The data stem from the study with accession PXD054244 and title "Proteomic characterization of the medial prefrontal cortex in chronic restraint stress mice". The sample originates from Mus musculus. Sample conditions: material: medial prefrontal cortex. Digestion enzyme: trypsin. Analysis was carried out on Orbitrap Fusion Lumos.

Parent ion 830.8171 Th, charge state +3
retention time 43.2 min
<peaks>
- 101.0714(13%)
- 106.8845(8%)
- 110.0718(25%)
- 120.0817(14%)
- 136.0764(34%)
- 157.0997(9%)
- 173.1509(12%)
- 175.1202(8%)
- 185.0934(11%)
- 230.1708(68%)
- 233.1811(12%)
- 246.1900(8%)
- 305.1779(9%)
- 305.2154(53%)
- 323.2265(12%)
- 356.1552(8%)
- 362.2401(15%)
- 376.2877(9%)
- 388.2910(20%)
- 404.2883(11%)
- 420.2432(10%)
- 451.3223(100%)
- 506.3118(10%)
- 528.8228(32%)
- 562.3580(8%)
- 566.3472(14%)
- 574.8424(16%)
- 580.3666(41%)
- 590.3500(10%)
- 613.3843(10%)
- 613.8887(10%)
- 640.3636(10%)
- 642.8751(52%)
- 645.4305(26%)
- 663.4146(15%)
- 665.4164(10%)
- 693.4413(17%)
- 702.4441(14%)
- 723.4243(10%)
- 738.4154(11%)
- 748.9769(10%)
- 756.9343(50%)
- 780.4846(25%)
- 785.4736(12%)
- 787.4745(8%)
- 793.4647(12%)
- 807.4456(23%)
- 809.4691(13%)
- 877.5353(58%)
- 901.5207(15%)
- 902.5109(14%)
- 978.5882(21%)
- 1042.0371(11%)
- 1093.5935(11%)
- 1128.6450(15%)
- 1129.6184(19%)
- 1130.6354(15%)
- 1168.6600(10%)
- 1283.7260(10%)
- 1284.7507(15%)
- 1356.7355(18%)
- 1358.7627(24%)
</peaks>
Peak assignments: 120.0817 imm F | 157.0997 int(PS-CO) | 185.0934 int(PS) | 305.2154 tag ion | 362.2401 b1 | 451.3223 y1 | 528.8228 b4++ | 562.3580 y2-H2O | 580.3666 y2 | 642.8751 b6++ | 693.4413 y3 | 756.9343 b8++ | 780.4846 y4 | 807.4456 b9++ | 877.5353 y5 | 978.5882 y6 | 1093.5935 y7 | 1284.7507 b6
Peptide call: (tmtpro)-GFK(tmtpro)DLDLDTPSIEK(tmtpro)
Match confidence: 99%
Next best: n/a
Elemental formula: C94[13C]21H187N19[15N]6O34
Calculated monoisotopic mass: 2489.4199 Da
Error: +3.8 ppm
Explained intensity: 46%
Backbone bonds with an ion: 10 of 13
Protein: Ryanodine receptor 2 (Ryr2, E9Q401)
Measured neutral mass: 2489.429 Da
Stretches of unproven order: F2-D4, L5-D6